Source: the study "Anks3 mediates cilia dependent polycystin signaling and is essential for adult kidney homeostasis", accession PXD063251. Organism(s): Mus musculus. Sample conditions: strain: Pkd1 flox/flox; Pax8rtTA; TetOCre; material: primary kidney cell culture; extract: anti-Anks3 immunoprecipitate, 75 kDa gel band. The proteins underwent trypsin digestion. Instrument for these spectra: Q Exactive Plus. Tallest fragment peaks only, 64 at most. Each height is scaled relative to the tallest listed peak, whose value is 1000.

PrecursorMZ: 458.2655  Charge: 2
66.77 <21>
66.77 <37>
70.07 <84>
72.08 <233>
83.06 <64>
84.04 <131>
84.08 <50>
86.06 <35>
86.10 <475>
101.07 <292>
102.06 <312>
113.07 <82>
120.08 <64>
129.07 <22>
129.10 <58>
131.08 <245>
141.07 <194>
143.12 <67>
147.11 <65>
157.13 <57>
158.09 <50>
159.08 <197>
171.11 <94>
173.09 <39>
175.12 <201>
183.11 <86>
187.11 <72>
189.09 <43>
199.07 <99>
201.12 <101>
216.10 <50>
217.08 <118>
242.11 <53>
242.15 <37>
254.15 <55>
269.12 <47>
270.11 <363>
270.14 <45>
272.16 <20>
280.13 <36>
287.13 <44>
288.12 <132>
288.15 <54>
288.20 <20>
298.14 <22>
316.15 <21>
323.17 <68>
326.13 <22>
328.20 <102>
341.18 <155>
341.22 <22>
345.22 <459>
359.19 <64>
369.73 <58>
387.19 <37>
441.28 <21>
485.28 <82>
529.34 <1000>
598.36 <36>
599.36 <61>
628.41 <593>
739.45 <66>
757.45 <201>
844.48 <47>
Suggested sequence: ASQ(deam)VAIGIR, probability 99%
Mods: deamidation on Q3 | Formula: C39H70N12O13 | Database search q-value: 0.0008 | Protein match: Scinderin (Scin, Q60604) | Residues: 190-198 | Taxon: Mus musculus | Order not fixed by the main ion series: A5-I6
Ion assignments:
- 175.12: y1
- 288.20: y2
- 345.22: y3
- 529.34: y5
- 628.41: y6
- 757.45: y7
- 844.48: y8
- 159.08: b2
- 288.12: b3
- 387.19: b4
- 158.09: y1-NH3
- 328.20: y3-NH3
- 441.28: y4-NH3
- 141.07: b2-H2O
- 270.11: b3-H2O
- 131.08: a2
- 359.19: a4
- 143.12: VA-CO internal
- 171.11: VA internal
- 189.09: SQ(deam)-CO internal
- 199.07: SQ(deam)-H2O internal
- 217.08: SQ(deam) internal
- 242.15: AIG internal
- 298.14: SQ(deam)V-H2O internal
- 316.15: SQ(deam)V internal
- 341.22: VAIG internal
- 72.08: V immonium
- 86.10: L/I immonium